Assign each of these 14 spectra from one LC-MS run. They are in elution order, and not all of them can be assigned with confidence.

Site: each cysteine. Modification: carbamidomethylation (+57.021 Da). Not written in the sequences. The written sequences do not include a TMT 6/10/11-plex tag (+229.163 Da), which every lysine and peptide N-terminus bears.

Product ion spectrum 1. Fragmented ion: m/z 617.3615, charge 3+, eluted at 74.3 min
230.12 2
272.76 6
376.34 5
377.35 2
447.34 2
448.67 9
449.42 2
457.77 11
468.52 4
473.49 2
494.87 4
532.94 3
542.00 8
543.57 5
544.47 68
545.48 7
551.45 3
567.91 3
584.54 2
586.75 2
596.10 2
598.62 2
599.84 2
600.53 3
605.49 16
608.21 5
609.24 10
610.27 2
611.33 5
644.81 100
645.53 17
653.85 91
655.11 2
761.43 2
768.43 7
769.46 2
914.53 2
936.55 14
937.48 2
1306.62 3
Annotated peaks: [(272.76, "y3++"), (376.34, "y1"), (447.34, "y2"), (448.67, "y7-H2O++"), (457.77, "y7++"), (532.94, "y9-H2O++"), (542.00, "y9++"), (544.47, "y3"), (545.48, "y3 isotope"), (567.91, "b10++"), (600.53, "b4"), (609.24, "b11-H2O++"), (644.81, "b12-H2O++"), (653.85, "b12++"), (768.43, "b6"), (769.46, "b6 isotope"), (914.53, "y7"), (936.55, "b8"), (937.48, "b8 isotope"), (1306.62, "b12")]
Interpretation: AEVAPAPAPTTAPAK (90%)
Mods: only the fixed ones; Residues the ladder does not order: A1-A4, P5-A6, P7-A8, P9-T10, T11-A12

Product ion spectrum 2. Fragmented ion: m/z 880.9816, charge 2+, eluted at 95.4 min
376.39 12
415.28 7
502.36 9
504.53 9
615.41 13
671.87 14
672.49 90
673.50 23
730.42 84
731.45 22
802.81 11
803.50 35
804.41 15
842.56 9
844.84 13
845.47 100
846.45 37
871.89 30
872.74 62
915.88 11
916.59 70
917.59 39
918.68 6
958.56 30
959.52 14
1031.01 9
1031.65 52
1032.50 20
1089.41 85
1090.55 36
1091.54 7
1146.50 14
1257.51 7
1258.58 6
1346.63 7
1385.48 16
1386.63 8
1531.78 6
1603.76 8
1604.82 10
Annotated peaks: [(376.39, "y1"), (415.28, "b2"), (502.36, "b3"), (504.53, "y2"), (615.41, "b4"), (672.49, "y4"), (673.50, "y4 isotope"), (730.42, "b5"), (731.45, "b5 isotope"), (803.50, "y5"), (804.41, "y5 isotope"), (845.47, "b6"), (846.45, "b6 isotope"), (871.89, "p-H2O++"), (916.59, "y6"), (917.59, "y6 isotope"), (958.56, "b7"), (959.52, "b7 isotope"), (1031.65, "y7"), (1032.50, "y7 isotope"), (1146.50, "y8"), (1257.51, "b10"), (1258.58, "b10 isotope"), (1346.63, "y10")]
Interpretation: GQSIDDIMPAQK (99%)
Mods: only the fixed ones; Residues the ladder does not order: G1-Q2, P9-A10

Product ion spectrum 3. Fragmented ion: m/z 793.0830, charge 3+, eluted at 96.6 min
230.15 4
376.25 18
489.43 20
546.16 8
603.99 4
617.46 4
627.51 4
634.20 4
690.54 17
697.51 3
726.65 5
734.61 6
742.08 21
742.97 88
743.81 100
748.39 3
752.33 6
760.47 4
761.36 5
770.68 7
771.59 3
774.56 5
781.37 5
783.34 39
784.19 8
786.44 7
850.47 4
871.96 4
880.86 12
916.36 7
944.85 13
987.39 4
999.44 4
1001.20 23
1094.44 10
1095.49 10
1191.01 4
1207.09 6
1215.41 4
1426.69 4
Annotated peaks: [(376.25, "y1"), (489.43, "y2"), (546.16, "y3"), (617.46, "y4"), (743.81, "b11-H2O++"), (752.33, "b11++"), (871.96, "b13-H2O++"), (880.86, "b13++"), (916.36, "b14++"), (944.85, "b15++"), (999.44, "b7"), (1001.20, "b16++")]
Interpretation: ISQIQAESEQCQEAGLK (90%)
Mods: only the fixed ones; Residues the ladder does not order: I1-E7, S8-C11, Q12-E13

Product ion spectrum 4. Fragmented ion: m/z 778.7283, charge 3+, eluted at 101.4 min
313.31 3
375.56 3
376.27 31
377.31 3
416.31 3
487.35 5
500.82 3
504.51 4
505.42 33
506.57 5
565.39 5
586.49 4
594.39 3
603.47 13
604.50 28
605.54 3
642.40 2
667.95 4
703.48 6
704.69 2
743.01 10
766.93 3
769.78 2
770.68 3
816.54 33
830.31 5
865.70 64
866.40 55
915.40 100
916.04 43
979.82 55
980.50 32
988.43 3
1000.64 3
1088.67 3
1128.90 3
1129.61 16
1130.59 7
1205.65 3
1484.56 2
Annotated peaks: [(376.27, "y1"), (377.31, "y1 isotope"), (416.31, "b2"), (487.35, "y2-H2O"), (505.42, "y2"), (506.57, "y2 isotope"), (565.39, "b8++"), (586.49, "y3-H2O"), (594.39, "y8-H2O++"), (603.47, "y8++"), (604.50, "y3"), (605.54, "y3 isotope"), (642.40, "b4"), (667.95, "y9++"), (703.48, "y4"), (743.01, "b11++"), (816.54, "b12++"), (865.70, "b13++"), (915.40, "b14++"), (979.82, "y6 or b15++"), (1000.64, "b7"), (1129.61, "b8"), (1130.59, "b8 isotope"), (1205.65, "y8"), (1484.56, "b11")]
Interpretation: DAPETQEEPEEFVVEK (99%)
Mods: only the fixed ones; Residues the ladder does not order: D1-A2, P3-E4, T5-E7, P9-E11

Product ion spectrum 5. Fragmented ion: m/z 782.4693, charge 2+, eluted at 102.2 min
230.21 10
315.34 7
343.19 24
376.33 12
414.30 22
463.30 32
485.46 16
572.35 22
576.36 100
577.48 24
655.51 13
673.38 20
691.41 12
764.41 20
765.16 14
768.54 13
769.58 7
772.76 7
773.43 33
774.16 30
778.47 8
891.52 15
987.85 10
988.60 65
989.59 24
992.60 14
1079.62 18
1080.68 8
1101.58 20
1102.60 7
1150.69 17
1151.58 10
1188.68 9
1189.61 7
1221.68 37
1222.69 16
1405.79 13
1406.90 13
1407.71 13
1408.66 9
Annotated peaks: [(315.34, "a1"), (343.19, "b1"), (376.33, "y1"), (414.30, "b2"), (463.30, "y2"), (485.46, "b3"), (572.35, "b4"), (576.36, "y3"), (577.48, "y3 isotope"), (673.38, "b5"), (691.41, "y4"), (768.54, "b6-H2O"), (769.58, "b6-H2O isotope"), (773.43, "p-H2O++"), (778.47, "y5"), (891.52, "y6"), (988.60, "b8"), (989.59, "b8 isotope"), (992.60, "y7"), (1079.62, "y8"), (1080.68, "y8 isotope"), (1101.58, "b9"), (1102.60, "b9 isotope"), (1150.69, "y9"), (1151.58, "y9 isotope"), (1188.68, "b10"), (1189.61, "b10 isotope"), (1221.68, "y10"), (1222.69, "y10 isotope")]
Interpretation: IAASTLSDISK (99%)
Mods: only the fixed ones; Residues the ladder does not order: none

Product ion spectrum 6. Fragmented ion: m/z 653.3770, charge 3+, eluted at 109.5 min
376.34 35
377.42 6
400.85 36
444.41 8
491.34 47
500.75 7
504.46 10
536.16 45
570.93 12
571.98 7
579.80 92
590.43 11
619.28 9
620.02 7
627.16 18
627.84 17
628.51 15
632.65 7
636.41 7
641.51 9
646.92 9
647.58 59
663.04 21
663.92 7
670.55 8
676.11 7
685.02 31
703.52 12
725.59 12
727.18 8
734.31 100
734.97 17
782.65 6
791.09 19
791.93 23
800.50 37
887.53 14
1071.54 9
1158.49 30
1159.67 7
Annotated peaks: [(376.34, "y1"), (377.42, "y1 isotope"), (400.85, "y5++"), (444.41, "y6++"), (491.34, "y2"), (500.75, "b8++"), (536.16, "b9++"), (570.93, "b10-H2O++"), (579.80, "b10++"), (590.43, "y3"), (619.28, "b11-H2O++"), (628.51, "b11++ or y10-H2O++"), (647.58, "p-H2O+++"), (676.11, "b12-H2O++"), (685.02, "b12++"), (703.52, "y4"), (725.59, "b13-H2O++"), (734.31, "b13++"), (791.93, "b14++"), (800.50, "y5"), (887.53, "y6"), (1071.54, "b9"), (1158.49, "b10"), (1159.67, "b10 isotope")]
Interpretation: VATALGEEASPLVDK (99%)
Mods: only the fixed ones; Residues the ladder does not order: V1-E8

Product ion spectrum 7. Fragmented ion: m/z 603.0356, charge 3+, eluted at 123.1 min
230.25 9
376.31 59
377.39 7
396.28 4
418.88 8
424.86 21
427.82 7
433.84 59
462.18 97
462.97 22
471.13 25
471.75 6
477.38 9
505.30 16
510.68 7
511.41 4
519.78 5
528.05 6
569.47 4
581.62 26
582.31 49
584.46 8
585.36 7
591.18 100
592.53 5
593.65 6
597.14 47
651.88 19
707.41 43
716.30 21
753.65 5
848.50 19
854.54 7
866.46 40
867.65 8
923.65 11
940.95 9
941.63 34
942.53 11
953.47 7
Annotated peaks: [(376.31, "y1"), (377.39, "y1 isotope"), (418.88, "b6-H2O++"), (427.82, "b6++"), (433.84, "y5++"), (462.18, "b7-H2O++"), (471.13, "b7++"), (477.38, "y6++"), (505.30, "y2"), (528.05, "y7++"), (569.47, "b3"), (592.53, "b9-H2O++"), (597.14, "p-H2O+++"), (651.88, "b10++"), (707.41, "b11-H2O++"), (716.30, "b11++"), (753.65, "b5"), (848.50, "y5-H2O"), (854.54, "b6"), (866.46, "y5"), (867.65, "y5 isotope"), (923.65, "b7-H2O"), (941.63, "b7"), (942.53, "b7 isotope"), (953.47, "y6")]
Interpretation: LLIIATSPYTEK (99%)
Mods: only the fixed ones; Residues the ladder does not order: L1-I3, I4-A5, P8-T10

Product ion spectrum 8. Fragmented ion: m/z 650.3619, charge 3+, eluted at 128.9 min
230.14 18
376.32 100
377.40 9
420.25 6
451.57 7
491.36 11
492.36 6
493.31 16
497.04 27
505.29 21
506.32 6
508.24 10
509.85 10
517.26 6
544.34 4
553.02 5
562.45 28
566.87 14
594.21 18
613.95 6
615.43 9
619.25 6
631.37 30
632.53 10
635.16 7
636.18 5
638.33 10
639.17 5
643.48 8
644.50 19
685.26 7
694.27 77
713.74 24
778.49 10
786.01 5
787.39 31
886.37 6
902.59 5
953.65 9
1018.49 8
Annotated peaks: [(376.32, "y1"), (377.40, "y1 isotope"), (505.29, "y2"), (506.32, "y2 isotope"), (508.24, "b8++"), (544.34, "y3-H2O"), (562.45, "y3"), (594.21, "b10++"), (631.37, "b4"), (632.53, "b4 isotope"), (644.50, "p-H2O+++"), (694.27, "b12++"), (778.49, "b14-H2O++"), (786.01, "y14-H2O++"), (787.39, "b14++"), (902.59, "b7")]
Interpretation: MQAASALIDGLSGEK (90%)
Mods: only the fixed ones; Residues the ladder does not order: M1-A4, S5-L7, D9-G10, L11-S12

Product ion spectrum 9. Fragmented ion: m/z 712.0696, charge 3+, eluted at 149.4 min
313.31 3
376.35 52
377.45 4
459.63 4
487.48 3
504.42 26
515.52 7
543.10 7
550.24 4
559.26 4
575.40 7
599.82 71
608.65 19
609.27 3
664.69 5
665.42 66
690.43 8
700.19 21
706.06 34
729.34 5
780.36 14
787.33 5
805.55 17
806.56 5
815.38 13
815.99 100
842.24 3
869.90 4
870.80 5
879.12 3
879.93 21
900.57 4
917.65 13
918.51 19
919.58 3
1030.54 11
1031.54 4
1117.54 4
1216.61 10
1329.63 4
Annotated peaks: [(376.35, "y1"), (377.45, "y1 isotope"), (487.48, "y2-NH3"), (504.42, "y2"), (550.24, "b9-H2O++"), (559.26, "b9++"), (575.40, "y3"), (599.82, "b10-H2O++"), (665.42, "b11++"), (690.43, "y4"), (706.06, "p-H2O+++"), (780.36, "b13++"), (805.55, "y5"), (806.56, "y5 isotope"), (815.99, "b14++"), (879.93, "b15++"), (900.57, "y6-H2O"), (917.65, "b7"), (918.51, "y6"), (919.58, "y6 isotope"), (1030.54, "b8"), (1031.54, "b8 isotope"), (1117.54, "b9"), (1216.61, "b10"), (1329.63, "b11")]
Interpretation: TGDLSTILSVIDDAQK (99%)
Mods: only the fixed ones; Residues the ladder does not order: T1-I7

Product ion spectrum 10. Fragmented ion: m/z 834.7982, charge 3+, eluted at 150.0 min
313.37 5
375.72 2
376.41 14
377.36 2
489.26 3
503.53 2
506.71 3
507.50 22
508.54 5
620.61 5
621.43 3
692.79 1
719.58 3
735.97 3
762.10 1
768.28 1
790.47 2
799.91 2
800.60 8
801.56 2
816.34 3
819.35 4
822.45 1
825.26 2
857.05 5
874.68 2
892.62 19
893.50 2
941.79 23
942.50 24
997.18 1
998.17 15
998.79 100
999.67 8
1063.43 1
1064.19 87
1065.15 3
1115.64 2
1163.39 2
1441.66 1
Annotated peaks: [(376.41, "y1"), (377.36, "y1 isotope"), (507.50, "y2"), (508.54, "y2 isotope"), (620.61, "y3"), (621.43, "y3 isotope"), (719.58, "y4"), (800.60, "b6"), (801.56, "b6 isotope"), (857.05, "b16++"), (892.62, "b17++"), (942.50, "b18++"), (998.79, "b19++"), (1064.19, "b20++"), (1115.64, "b9")]
Interpretation: SGEPVTAEDLGVSGALAVLMK (90%)
Mods: only the fixed ones; Residues the ladder does not order: S1-T6, A7-D9, L10-L16

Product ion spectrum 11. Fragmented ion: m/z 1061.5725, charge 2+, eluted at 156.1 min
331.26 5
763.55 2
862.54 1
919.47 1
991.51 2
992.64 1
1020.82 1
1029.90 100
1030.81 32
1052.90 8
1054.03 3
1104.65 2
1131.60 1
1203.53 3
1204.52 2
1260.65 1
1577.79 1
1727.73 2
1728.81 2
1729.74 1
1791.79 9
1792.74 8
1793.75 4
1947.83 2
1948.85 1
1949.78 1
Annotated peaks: [(331.26, "y3"), (862.54, "b6"), (991.51, "b7"), (992.64, "b7 isotope"), (1104.65, "b8"), (1203.53, "b9"), (1204.52, "b9 isotope"), (1577.79, "b12"), (1791.79, "b14"), (1792.74, "b14 isotope")]
Interpretation: LGFSEVELVQM[Oxidation]VVDGVR (90%)
Mods: oxidation on M11; Residues the ladder does not order: L1-V6, Q10-V12, V13-D14, G15-R17

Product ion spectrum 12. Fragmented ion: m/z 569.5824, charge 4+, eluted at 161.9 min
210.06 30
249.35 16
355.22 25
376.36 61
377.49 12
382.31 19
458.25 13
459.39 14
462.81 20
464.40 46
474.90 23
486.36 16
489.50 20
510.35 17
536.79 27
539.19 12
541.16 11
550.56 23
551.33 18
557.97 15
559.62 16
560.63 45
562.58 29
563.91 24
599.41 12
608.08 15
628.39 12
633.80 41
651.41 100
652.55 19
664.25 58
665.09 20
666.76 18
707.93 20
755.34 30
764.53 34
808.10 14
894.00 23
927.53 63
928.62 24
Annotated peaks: [(376.36, "y1"), (377.49, "y1 isotope"), (382.31, "b2-H2O"), (474.90, "y7++"), (489.50, "y2"), (510.35, "y8++"), (664.25, "b11++"), (666.76, "y11++"), (707.93, "b12++"), (755.34, "b13-H2O++"), (764.53, "b13++"), (808.10, "b14++"), (894.00, "b16++")]
Interpretation: AVETLSIEALASLSGDLK (90%)
Mods: only the fixed ones; Residues the ladder does not order: A1-I7, E8-L10, G15-D16

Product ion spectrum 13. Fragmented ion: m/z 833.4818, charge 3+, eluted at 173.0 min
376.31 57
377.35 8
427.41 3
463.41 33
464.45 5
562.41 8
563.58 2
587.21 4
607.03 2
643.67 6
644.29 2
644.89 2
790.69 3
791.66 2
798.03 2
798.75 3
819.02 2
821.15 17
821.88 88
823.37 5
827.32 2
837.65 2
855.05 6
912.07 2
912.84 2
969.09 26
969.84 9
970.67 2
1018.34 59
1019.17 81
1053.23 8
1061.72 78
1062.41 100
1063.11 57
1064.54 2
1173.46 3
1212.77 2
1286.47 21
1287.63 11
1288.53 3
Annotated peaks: [(376.31, "y1"), (377.35, "y1 isotope"), (463.41, "y2"), (464.45, "y2 isotope"), (562.41, "y3"), (563.58, "y3 isotope"), (790.69, "y5"), (791.66, "y5 isotope"), (798.75, "b12++"), (855.05, "b13++"), (912.84, "b14++"), (969.09, "b15++"), (1018.34, "b16++"), (1053.23, "b17-H2O++"), (1062.41, "b17++"), (1173.46, "b8"), (1212.77, "y9"), (1286.47, "b9"), (1287.63, "b9 isotope")]
Interpretation: QQCLDLDAIPVLLDLVSK (90%)
Mods: only the fixed ones; Residues the ladder does not order: Q1-A8, P10-L12

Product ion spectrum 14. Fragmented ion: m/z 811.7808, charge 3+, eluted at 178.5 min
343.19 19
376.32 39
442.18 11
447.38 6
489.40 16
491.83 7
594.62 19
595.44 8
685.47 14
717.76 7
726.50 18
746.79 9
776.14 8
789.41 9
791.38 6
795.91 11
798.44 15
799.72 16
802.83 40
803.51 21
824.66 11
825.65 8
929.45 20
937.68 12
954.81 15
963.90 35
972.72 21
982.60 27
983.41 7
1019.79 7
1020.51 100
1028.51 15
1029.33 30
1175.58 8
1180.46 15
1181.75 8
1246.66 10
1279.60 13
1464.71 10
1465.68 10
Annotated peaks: [(376.32, "y1"), (489.40, "y2"), (491.83, "b7++"), (726.50, "y11++"), (746.79, "b12++"), (776.14, "y12++"), (929.45, "b15++"), (937.68, "y15-H2O++"), (963.90, "b16-H2O++"), (982.60, "b7"), (983.41, "b7 isotope"), (1020.51, "b17-H2O++")]
Interpretation: QSPIDIVPNEAVYDSSLK (60%)

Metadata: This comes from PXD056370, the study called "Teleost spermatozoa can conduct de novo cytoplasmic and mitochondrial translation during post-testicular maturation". The sample was taken from Sparus aurata. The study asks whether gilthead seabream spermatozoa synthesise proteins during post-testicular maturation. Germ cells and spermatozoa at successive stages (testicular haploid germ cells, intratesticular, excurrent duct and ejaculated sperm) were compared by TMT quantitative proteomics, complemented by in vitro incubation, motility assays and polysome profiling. The enzyme used for digestion was trypsin. Fragmented by CID. Fragment m/z values are accurate only to about 0.5.